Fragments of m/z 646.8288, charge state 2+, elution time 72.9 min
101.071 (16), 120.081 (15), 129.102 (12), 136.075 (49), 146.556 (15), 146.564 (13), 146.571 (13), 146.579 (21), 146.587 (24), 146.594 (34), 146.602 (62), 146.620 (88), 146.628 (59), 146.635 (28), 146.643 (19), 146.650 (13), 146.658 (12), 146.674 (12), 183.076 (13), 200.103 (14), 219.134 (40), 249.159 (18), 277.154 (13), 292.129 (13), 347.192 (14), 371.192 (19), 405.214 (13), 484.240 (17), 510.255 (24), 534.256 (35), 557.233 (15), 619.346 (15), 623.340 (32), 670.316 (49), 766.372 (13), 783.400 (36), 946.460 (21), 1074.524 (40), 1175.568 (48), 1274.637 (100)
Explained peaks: b(6)+ = 670.316, imm(Y) = 136.075, b(10)+ = 1175.568, b(9)+ = 1074.524, y(2)+ = 219.134, b(7)+ = 783.400, y(5)+ = 623.340, y(4)+ = 510.255, b(8)+ = 946.460, imm(Q) = 101.071, b(5)+ = 557.233, y(3)+ = 347.192, b(2)+ = 200.103, b(7)-NH3+ = 766.372, int(LYQ) = 405.214, b(2)-NH3+ = 183.076
Best match: AQQDNILYQTV (0.99)
Mods: none
Elemental formula: C56H89N15O20
Calculated monoisotopic mass: 1291.6408 Da
Intensity explained: 40%
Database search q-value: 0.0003
Protein: Serine/threonine-protein kinase RIO1 (RIOK1, Q9BRS2)
Protein's organism: Homo sapiens
Order not fixed by the main ion series: A1-Q2, Q3-N5

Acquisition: The sample was prepared from Homo sapiens. Recorded for this sample: run type: fraction series; strain: SK-N-MC expressing HLA-A*02:01; material: cells; health: Ewing sarcoma; treatment: untreated; extract: HLA class I peptides (bb7.2 immunoprecipitation); fraction: 10. A protease was not used on the sample before the peptides were measured. Spectra were acquired on Orbitrap Fusion.